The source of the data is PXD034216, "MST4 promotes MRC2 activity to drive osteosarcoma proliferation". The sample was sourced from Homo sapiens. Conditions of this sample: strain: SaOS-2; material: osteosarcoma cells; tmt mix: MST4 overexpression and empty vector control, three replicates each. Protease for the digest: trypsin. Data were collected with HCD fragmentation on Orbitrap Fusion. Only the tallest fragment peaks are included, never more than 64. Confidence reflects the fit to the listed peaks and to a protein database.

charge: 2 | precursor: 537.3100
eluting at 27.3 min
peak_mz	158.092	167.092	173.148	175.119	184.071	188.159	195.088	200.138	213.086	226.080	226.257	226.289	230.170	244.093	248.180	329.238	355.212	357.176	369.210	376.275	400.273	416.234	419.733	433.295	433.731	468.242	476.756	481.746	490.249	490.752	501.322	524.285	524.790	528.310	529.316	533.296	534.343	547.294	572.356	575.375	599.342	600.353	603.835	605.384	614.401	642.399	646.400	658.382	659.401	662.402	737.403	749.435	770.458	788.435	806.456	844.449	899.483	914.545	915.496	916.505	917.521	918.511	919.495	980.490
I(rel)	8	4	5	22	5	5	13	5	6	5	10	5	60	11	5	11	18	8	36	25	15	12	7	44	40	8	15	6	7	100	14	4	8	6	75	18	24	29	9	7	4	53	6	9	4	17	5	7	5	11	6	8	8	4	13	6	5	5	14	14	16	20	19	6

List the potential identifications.
  [TMT6plex]-GELIQER: good

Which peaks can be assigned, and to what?
158.092	y1-NH3
175.119	y1
230.170	whole tag
416.234	b2
501.322	a3
529.316	b3
614.401	a4
642.399	b4
658.382	y5
770.458	b5

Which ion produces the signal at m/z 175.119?
You are looking at y1 at m/z 175.119, which corresponds to the last residue (R), charge 1+.

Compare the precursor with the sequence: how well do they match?
The m/z should be 537.3113 in theory, so the error is -2.3 ppm.